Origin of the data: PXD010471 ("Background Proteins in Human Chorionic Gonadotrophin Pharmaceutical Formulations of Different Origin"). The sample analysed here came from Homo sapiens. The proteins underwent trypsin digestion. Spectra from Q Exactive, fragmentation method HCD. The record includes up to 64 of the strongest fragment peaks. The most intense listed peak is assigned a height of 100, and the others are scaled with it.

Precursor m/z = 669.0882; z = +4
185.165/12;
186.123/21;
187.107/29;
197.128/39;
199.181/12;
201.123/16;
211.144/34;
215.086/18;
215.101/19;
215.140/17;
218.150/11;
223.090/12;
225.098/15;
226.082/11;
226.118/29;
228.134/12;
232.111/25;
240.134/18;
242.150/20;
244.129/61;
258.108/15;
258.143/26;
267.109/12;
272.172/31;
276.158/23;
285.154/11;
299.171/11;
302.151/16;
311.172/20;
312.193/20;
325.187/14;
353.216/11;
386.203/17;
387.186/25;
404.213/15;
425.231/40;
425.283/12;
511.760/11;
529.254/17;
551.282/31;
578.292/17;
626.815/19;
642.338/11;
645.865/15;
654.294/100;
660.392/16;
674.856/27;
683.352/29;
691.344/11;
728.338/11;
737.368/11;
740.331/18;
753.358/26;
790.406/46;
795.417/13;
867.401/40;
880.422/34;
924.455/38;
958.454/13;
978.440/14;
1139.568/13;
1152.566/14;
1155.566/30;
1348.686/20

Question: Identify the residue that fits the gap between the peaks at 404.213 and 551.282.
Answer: Delta = 147.069; match: phenylalanine (F) (residue mass 147.068).

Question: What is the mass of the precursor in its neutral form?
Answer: Mass (neutral) 2672.324 Da, computed as (m/z − 1.00728) × 4.

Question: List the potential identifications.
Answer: CKPVNTFVHEPLVDVQNVCFQEK 0.99

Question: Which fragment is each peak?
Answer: b2-NH3 (215.086), b2 (232.111), y2-H2O (258.143), y2 (276.158), internal-PVN (311.172), y3-H2O (386.203), y3-NH3 (387.186), y3 (404.213), y4 (551.282), b10++ (578.292), b11++ (626.815), y5 (654.294), b12++ (683.352), y6 (753.358), b7 (790.406), y7 (867.401), y8-NH3 (978.440), b10 (1155.566), b12-NH3 (1348.686)

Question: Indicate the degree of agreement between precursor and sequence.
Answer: With a calculated m/z of 669.0845, the error comes to +5.5 ppm.

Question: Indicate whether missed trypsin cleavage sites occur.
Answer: Zero.